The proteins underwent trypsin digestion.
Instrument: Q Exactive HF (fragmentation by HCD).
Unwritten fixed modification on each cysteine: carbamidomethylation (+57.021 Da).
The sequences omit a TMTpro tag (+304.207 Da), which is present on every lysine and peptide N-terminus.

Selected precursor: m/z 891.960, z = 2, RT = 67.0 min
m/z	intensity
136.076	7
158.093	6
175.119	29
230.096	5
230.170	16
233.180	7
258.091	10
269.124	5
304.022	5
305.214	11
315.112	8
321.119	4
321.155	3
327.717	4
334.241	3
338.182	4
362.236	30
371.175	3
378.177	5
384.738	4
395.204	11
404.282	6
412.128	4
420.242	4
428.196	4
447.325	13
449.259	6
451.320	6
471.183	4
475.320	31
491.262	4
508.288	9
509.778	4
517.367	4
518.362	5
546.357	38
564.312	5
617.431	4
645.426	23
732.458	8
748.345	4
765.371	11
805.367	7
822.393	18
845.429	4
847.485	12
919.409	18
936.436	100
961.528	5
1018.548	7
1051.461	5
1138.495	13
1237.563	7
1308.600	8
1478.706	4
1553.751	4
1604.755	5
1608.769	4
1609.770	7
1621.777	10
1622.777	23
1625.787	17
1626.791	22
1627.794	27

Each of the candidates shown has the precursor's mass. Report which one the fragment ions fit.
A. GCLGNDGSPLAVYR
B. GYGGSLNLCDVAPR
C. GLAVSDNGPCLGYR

C

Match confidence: confident
Matched peaks: 136.076 [immonium Y], 158.093 [y1-NH3], 175.119 [y1], 230.096 [internal PC-CO], 258.091 [internal PC], 269.124 [internal NGP], 305.214 [tag ion], 315.112 [internal GPC], 321.155 [y2-NH3], 334.241 [a1], 338.182 [y2], 362.236 [b1], 371.175 [internal PCL], 378.177 [y3-NH3], 395.204 [y3], 428.196 [internal GPCL], 447.325 [a2], 475.320 [b2], 491.262 [y4-NH3], 508.288 [y4], 518.362 [a3], 546.357 [b3], 617.431 [a4], 645.426 [b4], 732.458 [b5], 748.345 [y6-NH3], 765.371 [y6], 805.367 [y7-NH3], 822.393 [y7], 847.485 [b6], 919.409 [y8-NH3], 936.436 [y8], 961.528 [b7], 1018.548 [b8], 1051.461 [y9], 1138.495 [y10], 1237.563 [y11], 1308.600 [y12]